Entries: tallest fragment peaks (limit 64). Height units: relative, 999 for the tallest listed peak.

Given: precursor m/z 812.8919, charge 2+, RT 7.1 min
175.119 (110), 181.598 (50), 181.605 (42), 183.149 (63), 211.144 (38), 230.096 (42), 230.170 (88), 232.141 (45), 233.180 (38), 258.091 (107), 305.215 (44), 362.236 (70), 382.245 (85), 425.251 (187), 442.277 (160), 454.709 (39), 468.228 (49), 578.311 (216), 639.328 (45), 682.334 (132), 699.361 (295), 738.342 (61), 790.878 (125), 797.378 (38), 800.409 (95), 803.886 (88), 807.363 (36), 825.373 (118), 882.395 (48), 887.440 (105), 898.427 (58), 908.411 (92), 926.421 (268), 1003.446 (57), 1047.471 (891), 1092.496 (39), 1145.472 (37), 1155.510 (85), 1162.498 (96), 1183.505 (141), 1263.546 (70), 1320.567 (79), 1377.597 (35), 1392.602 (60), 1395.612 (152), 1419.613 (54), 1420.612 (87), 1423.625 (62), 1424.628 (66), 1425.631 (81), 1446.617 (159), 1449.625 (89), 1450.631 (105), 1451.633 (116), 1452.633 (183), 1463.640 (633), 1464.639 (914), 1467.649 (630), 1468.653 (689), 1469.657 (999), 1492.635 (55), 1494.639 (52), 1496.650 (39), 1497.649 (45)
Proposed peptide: [TMTpro]-GTDC[Carbamidomethyl]STPC[Carbamidomethyl]PLGR, 0.99
Modified residues: a TMTpro tag on the N-terminus, carbamidomethylation on C4 and carbamidomethylation on C8
Formula: C59[13C]7H110N18[15N]2O23S2
Intensity explained: 36%
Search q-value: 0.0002
Precursor neutral mass: 1623.769 Da
Marked peaks: 175.119 (y1); 232.141 (y2); 442.277 (y4); 699.361 (y6); 800.409 (y7); 887.440 (y8); 1047.471 (y9); 1162.498 (y10); 1263.546 (y11); 362.236 (b1); 578.311 (b3); 738.342 (b4); 825.373 (b5); 926.421 (b6); 1183.505 (b8); 425.251 (y4-NH3); 682.334 (y6-NH3); 1145.472 (y10-NH3); 807.363 (b5-H2O); 908.411 (b6-H2O); 797.378 (a5); 898.427 (a6); 1155.510 (a8); 803.886 (precursor-H2O 2+); 468.228 (int PC[Carbamidomethyl]PL); 305.215 (tag ion)

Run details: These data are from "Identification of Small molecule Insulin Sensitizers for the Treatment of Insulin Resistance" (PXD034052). The material is from Mus musculus. Conditions of this sample: multiplex: pooled TMTpro-16plex channels of mixed experimental conditions. The digesting enzyme was trypsin. Measured on Orbitrap Eclipse (HCD).